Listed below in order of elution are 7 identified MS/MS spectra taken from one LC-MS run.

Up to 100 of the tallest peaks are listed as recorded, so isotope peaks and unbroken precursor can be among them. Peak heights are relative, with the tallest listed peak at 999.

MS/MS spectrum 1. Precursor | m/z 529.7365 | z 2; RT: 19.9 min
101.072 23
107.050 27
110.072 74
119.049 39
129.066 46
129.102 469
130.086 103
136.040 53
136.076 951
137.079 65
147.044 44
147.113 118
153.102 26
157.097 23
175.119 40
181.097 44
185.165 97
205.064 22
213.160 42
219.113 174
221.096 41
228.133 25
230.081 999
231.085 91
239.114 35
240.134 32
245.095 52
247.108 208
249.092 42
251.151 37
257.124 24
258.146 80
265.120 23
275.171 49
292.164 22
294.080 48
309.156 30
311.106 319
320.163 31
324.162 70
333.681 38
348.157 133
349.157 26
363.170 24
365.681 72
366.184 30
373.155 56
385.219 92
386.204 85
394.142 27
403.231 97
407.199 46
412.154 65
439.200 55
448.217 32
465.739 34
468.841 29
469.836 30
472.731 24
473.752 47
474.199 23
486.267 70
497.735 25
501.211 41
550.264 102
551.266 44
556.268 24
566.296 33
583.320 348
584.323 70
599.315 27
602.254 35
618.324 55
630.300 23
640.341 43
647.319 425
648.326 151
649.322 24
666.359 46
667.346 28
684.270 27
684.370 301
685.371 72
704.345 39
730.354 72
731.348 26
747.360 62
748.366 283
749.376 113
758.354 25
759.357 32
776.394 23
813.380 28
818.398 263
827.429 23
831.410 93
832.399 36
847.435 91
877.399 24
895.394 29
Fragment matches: y1 +K 147.113 | y2 +Q 275.171 | y3 +Q 403.231 | y4 +M[Oxidation] 550.264 | y5 +P 647.319 | y5++ 324.162 | y6 +T 748.366 | y7 +M[Oxidation] 895.394 | b2 +YM[Oxidation] 311.106 | b3 +T 412.154 | y1-H2O 129.102 | y1-NH3 130.086 | y2-NH3 258.146 | y3-H2O 385.219 | y3-NH3 386.204 | y4-CH4SO 486.267 | y5-CH4SO 583.320 | y5-NH3 630.300 | y5-CH4SO++ 292.164 | y6-CH4SO 684.370 | y6-H2O 730.354 | y6-NH3 731.348 | y6-H2O++ 365.681 | y7-H2O 877.399 | y7-H2O++ 439.200 | b2-CH4SO 247.108 | b3-CH4SO 348.157 | b3-H2O 394.142 | precursor-CH4SO++ 497.735 | internal PM[Oxidation]Q 373.155 | internal TPM[Oxidation]Q 474.199 | internal PM[Oxidation]QQ 501.211 | Q immonium 101.072 | Y immonium 136.076 | Y immonium iso1 137.079 | b3-CH4SO iso1 349.157 | y6-H2O++ iso1 366.184 | y4 iso1 551.266 | y5-CH4SO iso1 584.323 | y5 iso1 648.326 | y6-CH4SO iso1 685.371 | y6 iso1 749.376
Rank 1: YM[Oxidation]TPM[Oxidation]QQK (0.99)
Formula: C44H71N11O15S2
Monoisotopic mass: 1057.4573 Da
Intensity explained: 60%
Bonds covered: 7 of 7

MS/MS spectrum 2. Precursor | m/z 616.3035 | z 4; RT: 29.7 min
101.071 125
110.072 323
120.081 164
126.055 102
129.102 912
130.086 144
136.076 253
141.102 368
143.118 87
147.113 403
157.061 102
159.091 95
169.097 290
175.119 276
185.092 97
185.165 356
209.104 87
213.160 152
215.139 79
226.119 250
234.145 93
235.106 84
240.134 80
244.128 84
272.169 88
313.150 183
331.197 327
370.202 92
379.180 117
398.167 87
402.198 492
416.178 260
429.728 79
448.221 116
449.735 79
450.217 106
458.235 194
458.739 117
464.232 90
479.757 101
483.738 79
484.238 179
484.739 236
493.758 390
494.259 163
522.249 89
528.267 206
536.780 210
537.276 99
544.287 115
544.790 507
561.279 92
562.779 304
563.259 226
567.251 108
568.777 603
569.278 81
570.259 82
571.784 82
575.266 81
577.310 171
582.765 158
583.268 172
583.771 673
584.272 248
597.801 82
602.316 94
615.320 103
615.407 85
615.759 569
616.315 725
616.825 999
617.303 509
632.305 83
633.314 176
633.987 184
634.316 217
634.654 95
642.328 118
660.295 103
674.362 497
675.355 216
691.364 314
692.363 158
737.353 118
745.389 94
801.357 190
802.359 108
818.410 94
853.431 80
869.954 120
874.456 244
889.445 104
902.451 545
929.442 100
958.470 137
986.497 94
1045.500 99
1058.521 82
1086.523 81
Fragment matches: y1 +K 147.113 | y5 567.251 | y7 +PH 801.357 | y8 +K 929.442 | y11++ +AHQ 633.314 | y16++ 853.431 | y18+++ +PP 633.987 | b4 416.178 | b6 +FP 660.295 | b7++ +P 379.180 | b9++ +AA 450.217 | y1-H2O 129.102 | y1-NH3 130.086 | y2-H2O 244.128 | y7-CH4SO 737.353 | b4-H2O 398.167 | a6 632.305 | Q immonium 101.071 | H immonium 110.072 | F immonium 120.081 | y7 iso1 802.359
Rank 1: GDKDFPPAAAQVAHQKPHASM[Oxidation]DK (0.90)
Formula: C106H164N32O34S
Monoisotopic mass: 2461.1808 Da
Intensity explained: 19%
Bonds covered: 10 of 22

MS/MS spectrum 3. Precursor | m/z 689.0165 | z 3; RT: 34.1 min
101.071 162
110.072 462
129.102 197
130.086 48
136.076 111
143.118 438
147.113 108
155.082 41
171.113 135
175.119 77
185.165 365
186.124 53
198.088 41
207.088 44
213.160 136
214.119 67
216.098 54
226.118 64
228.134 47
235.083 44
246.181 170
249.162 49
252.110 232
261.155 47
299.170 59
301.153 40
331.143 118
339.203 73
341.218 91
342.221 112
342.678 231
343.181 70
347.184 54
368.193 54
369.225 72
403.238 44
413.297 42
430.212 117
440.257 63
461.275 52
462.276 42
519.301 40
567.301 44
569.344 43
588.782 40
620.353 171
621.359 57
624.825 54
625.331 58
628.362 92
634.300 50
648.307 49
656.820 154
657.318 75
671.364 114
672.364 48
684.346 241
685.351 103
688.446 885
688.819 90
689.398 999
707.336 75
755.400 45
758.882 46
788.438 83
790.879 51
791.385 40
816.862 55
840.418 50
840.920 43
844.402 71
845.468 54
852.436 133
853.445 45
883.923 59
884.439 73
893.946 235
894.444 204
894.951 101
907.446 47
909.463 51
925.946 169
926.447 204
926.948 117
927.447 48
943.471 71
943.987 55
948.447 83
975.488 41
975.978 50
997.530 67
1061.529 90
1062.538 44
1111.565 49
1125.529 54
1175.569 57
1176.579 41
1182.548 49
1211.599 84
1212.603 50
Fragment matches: y1 +K 147.113 | y2 +V 246.181 | y6 707.336 | y7 +H 844.402 | y8 +V 943.471 | y14++ 790.879 | y15++ +V 840.418 | y16++ +S 883.923 | b2 +AV 171.113 | b3 +Q 299.170 | y1-H2O 129.102 | y1-NH3 130.086 | y14-CH4SO++ 758.882 | b4-H2O 368.193 | a2 143.118 | internal SVN 301.153 | Q immonium 101.071 | H immonium 110.072 | y14++ iso1 791.385 | y15++ iso1 840.920
Rank 1: AVQSVNVTHDAVHAQM[Oxidation]DVK (0.90)
Formula: C86H141N27O30S
Monoisotopic mass: 2064.0058 Da
Intensity explained: 22%
Bonds covered: 9 of 18

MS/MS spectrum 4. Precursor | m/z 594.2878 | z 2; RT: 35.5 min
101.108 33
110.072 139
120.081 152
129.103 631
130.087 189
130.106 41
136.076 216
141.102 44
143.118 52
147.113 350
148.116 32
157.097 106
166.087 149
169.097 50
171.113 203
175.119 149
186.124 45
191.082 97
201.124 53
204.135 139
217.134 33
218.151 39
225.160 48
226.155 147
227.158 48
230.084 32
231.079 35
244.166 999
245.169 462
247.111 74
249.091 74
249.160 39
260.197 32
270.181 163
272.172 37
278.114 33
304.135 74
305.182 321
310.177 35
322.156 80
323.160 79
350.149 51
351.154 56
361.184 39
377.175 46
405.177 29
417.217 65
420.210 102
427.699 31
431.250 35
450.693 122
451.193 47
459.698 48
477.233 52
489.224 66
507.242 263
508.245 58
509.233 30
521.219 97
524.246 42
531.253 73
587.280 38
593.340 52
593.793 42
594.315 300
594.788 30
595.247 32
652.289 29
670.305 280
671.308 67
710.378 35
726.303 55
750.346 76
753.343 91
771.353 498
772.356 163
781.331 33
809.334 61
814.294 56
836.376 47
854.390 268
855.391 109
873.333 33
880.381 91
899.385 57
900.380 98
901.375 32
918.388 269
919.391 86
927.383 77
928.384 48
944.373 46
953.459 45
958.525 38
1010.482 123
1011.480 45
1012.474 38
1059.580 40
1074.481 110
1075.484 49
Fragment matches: y1 +K 147.113 | y2 +G 204.135 | y3 +T 305.182 | y4 +D 420.210 | y5 +S 507.242 | y6 +Y 670.305 | y7 +T 771.353 | y8 +M[Oxidation] 918.388 | y8++ 459.698 | y9++ +V 509.233 | y10 +G 1074.481 | b2 +LG 171.113 | b3 +V 270.181 | b4 +M[Oxidation] 417.217 | y1-H2O 129.103 | y1-NH3 130.087 | y2-H2O 186.124 | y6-H2O 652.289 | y7-H2O 753.343 | y7-H2O++ 377.175 | y8-CH4SO 854.390 | y8-H2O 900.380 | y8-CH4SO++ 427.699 | y8-H2O++ 450.693 | y9-CH4SO 953.459 | y9-CH4SO++ 477.233 | y10-CH4SO 1010.482 | b7-H2O 750.346 | a2 143.118 | internal GV 157.097 | internal M[Oxidation]T-H2O 231.079 | internal VM[Oxidation] 247.111 | internal M[Oxidation]T 249.091 | internal GVM[Oxidation] 304.135 | K immonium 101.108 | Y immonium 136.076 | y1-H2O iso1 130.106 | y1 iso1 148.116 | y8-H2O++ iso1 451.193 | y5 iso1 508.245 | y6 iso1 671.308 | y7 iso1 772.356 | y8-CH4SO iso1 855.391 | y8-H2O iso1 901.375 | y8 iso1 919.391 | y10-CH4SO iso1 1011.480 | y10 iso1 1075.484
Rank 1: LGVM[Oxidation]TYSDTGK (0.99)
Formula: C50H82N12O19S
Monoisotopic mass: 1186.5540 Da
Intensity explained: 56%
Bonds covered: 10 of 10

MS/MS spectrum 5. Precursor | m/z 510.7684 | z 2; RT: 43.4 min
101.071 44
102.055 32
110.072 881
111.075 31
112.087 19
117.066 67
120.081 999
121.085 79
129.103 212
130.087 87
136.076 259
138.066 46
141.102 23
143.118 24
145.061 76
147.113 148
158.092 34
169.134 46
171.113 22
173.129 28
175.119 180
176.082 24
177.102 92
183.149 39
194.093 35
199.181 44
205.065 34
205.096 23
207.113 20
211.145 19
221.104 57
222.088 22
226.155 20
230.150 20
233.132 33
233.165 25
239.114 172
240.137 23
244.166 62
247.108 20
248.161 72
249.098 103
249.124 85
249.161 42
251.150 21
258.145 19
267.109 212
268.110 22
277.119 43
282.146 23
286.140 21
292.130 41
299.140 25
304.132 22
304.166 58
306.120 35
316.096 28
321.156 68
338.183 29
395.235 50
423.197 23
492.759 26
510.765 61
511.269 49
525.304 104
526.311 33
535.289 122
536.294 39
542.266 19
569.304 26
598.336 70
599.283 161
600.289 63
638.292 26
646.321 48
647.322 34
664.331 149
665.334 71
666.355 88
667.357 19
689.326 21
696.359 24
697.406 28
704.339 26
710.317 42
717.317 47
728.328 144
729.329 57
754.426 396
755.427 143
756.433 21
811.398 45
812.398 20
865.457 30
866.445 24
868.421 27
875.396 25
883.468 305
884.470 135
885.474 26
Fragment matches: y1 +R 175.119 | y2 +Y 338.183 | y4 +FI 598.336 | y5 +V 697.406 | y6 +G 754.426 | y7 +E 883.468 | b2 +HE 267.109 | b4 +GV 423.197 | y1-NH3 158.092 | y2-NH3 321.156 | y7-H2O 865.457 | y7-NH3 866.445 | b2-H2O 249.098 | b3-H2O 306.120 | a2 239.114 | precursor++ 510.765 | internal EGV 286.140 | internal GVF 304.166 | E immonium 102.055 | H immonium 110.072 | R-NH3 immonium 112.087 | F immonium 120.081 | Y immonium 136.076 | H immonium iso1 111.075 | F immonium iso1 121.085 | b2 iso1 268.110 | precursor++ iso1 511.269 | y6 iso1 755.427 | y6 iso2 756.433 | y7 iso1 884.470 | y7 iso2 885.474
Rank 1: HEGVFIYR (0.99)
Formula: C48H69N13O12
Monoisotopic mass: 1019.5189 Da
Intensity explained: 57%
Bonds covered: 6 of 7
Looks chimeric with: SGFEGM[Oxidation]FTK, charge 2, m/z 510.23; its peaks: b2 145.061 | y1 147.113 | y2 248.161 | b3 292.130 | y4 542.266 | y5 599.283 | y6 728.328 | y7 875.396

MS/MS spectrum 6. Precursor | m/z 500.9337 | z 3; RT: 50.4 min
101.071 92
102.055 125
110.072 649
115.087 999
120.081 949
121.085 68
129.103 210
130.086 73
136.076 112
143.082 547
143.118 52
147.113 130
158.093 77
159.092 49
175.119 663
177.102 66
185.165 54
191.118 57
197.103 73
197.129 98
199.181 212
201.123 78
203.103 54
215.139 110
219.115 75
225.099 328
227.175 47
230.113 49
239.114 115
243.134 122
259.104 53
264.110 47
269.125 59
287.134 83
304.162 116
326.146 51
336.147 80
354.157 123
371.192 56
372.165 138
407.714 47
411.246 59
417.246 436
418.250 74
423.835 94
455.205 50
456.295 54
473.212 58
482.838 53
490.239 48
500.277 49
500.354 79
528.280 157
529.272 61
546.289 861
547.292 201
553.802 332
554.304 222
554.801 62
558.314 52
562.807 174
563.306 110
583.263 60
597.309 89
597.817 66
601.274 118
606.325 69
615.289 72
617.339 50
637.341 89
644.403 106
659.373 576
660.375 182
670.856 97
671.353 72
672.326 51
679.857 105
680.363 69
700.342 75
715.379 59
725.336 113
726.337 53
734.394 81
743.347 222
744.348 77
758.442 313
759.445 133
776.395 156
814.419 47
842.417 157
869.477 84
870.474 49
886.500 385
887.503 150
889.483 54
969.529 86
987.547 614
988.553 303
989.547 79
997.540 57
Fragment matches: y1 +R 175.119 | y2 +E 304.162 | y3 +L 417.246 | y4 +E 546.289 | y5 +I 659.373 | y6 +V 758.442 | y7 +Q 886.500 | y8 +T 987.547 | y9++ +H 562.807 | y10++ +S 606.325 | y11++ +F 679.857 | y12++ +A 715.379 | b2 +AA 143.082 | b6 615.289 | b7 +Q 743.347 | b8 +V 842.417 | y1-NH3 158.093 | y2-NH3 287.134 | y4-H2O 528.280 | y7-NH3 869.477 | y8-H2O 969.529 | y9-H2O++ 553.802 | y11-H2O++ 670.856 | b7-H2O 725.336 | a2 115.087 | a8 814.419 | internal AF-CO 191.118 | internal SH-CO 197.103 | internal IE-CO 215.139 | internal AF 219.115 | internal SH 225.099 | internal TQ 230.113 | internal HT 239.114 | internal IE 243.134 | internal SHT 326.146 | internal FSH-H2O 354.157 | internal FSH 372.165 | internal FSHT 473.212 | Q immonium 101.071 | E immonium 102.055 | H immonium 110.072 | F immonium 120.081 | F immonium iso1 121.085 | y3 iso1 418.250 | y4 iso1 547.292 | y9-H2O++ iso1 554.304 | y9-H2O++ iso2 554.801 | y9++ iso1 563.306 | y5 iso1 660.375 | y11-H2O++ iso1 671.353 | y11++ iso1 680.363 | b7-H2O iso1 726.337 | b7 iso1 744.348 | y6 iso1 759.445 | y7-NH3 iso1 870.474 | y7 iso1 887.503 | y8 iso1 988.553
Rank 1: AAFSHTQVIELER (0.99)
Formula: C66H105N19O21
Monoisotopic mass: 1499.7732 Da
Intensity explained: 79%
Bonds covered: 12 of 12

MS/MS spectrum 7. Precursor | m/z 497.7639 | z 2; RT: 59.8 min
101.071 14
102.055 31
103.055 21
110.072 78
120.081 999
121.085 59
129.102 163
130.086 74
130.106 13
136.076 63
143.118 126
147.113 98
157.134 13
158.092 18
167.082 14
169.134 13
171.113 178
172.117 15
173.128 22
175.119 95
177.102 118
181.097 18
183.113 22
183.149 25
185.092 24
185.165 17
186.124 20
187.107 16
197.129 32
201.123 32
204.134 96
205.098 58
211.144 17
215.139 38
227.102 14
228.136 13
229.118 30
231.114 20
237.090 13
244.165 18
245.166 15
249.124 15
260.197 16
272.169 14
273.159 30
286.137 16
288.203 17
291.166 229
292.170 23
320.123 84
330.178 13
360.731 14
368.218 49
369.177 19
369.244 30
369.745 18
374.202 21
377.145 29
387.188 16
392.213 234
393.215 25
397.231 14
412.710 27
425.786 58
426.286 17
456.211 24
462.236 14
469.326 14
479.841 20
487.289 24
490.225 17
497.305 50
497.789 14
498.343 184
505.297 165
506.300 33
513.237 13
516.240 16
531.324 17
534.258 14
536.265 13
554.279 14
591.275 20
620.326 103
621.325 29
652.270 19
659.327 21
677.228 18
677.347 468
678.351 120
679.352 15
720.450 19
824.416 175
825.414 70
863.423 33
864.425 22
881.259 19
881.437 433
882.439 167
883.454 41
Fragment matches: y1 +K 147.113 | y2 +G 204.134 | y3 +S 291.166 | y4 +T 392.213 | y5 +L 505.297 | y6 +D 620.326 | y7 +G 677.347 | y8 +F 824.416 | y8++ 412.710 | y9 +G 881.437 | b2 +LG 171.113 | b5 +FGD 490.225 | y1-H2O 129.102 | y1-NH3 130.086 | y2-H2O 186.124 | y2-NH3 187.107 | y3-H2O 273.159 | y4-H2O 374.202 | y5-H2O 487.289 | y9-H2O 863.423 | a2 143.118 | a5 462.236 | internal GF-CO 177.102 | internal LT-H2O 197.129 | internal DL-CO 201.123 | internal GF 205.098 | internal LT 215.139 | internal DL 229.118 | internal FGD 320.123 | internal GFGD 377.145 | internal GDLT 387.188 | F immonium 120.081 | F immonium iso1 121.085 | y1-H2O iso1 130.106 | b2 iso1 172.117 | y3 iso1 292.170 | y4 iso1 393.215 | y5 iso1 506.300 | y6 iso1 621.325 | y7 iso1 678.351 | y7 iso2 679.352 | y8 iso1 825.414 | y9-H2O iso1 864.425 | y9 iso1 882.439
Rank 1: LGFGDLTSGK (0.99)
Formula: C44H71N11O15
Monoisotopic mass: 993.5131 Da
Intensity explained: 77%
Bonds covered: 9 of 9

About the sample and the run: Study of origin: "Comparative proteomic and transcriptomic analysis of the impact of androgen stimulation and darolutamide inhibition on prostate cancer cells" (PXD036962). The sample analysed here came from Homo sapiens. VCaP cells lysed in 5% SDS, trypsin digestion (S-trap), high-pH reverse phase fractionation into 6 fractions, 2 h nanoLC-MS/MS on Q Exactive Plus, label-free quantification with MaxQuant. The digesting enzyme was trypsin. The spectra come from Q Exactive Plus, and fragmentation was by HCD.